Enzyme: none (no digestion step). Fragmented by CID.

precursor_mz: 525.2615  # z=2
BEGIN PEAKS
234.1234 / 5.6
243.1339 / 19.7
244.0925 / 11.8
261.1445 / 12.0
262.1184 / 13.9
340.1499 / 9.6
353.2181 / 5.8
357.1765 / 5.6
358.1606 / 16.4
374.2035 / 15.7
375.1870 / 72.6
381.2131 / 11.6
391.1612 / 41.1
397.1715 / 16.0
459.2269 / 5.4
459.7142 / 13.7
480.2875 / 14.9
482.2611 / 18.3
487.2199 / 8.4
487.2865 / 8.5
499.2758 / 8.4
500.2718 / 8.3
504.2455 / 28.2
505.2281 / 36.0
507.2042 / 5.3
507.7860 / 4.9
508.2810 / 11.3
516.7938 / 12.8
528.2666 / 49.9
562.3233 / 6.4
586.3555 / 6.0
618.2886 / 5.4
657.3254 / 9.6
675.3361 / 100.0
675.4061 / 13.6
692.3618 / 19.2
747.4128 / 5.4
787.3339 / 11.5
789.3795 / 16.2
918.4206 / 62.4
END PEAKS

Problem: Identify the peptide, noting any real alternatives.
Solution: EEVGLFNEL (0.99)

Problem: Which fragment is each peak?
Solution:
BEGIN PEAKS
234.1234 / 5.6 int. FN-CO
243.1339 / 19.7 y2-H2O+
244.0925 / 11.8 int. NE
261.1445 / 12.0 y2+
262.1184 / 13.9 int. FN
340.1499 / 9.6 b3-H2O+
353.2181 / 5.8 n/a
357.1765 / 5.6 y3-H2O+
358.1606 / 16.4 b3+
374.2035 / 15.7 n/a
375.1870 / 72.6 y3+
381.2131 / 11.6 n/a
391.1612 / 41.1 int. FNE
397.1715 / 16.0 b4-H2O+
459.2269 / 5.4 n/a
459.7142 / 13.7 n/a
480.2875 / 14.9 n/a
482.2611 / 18.3 n/a
487.2199 / 8.4 n/a
487.2865 / 8.5 n/a
499.2758 / 8.4 n/a
500.2718 / 8.3 a5+
504.2455 / 28.2 y4-H2O+
505.2281 / 36.0 y4-NH3+
507.2042 / 5.3 n/a
507.7860 / 4.9 n/a
508.2810 / 11.3 n/a
516.7938 / 12.8 n/a
528.2666 / 49.9 b5+
562.3233 / 6.4 n/a
586.3555 / 6.0 n/a
618.2886 / 5.4 n/a
657.3254 / 9.6 b6-H2O+
675.3361 / 100.0 b6+
675.4061 / 13.6 n/a
692.3618 / 19.2 y6+
747.4128 / 5.4 n/a
787.3339 / 11.5 n/a
789.3795 / 16.2 b7+
918.4206 / 62.4 b8+
END PEAKS

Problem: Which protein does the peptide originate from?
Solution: Cyclic AMP-dependent transcription factor ATF-2 (ATF2, P15336), residues 80 to 88 (shared; other genes: 1).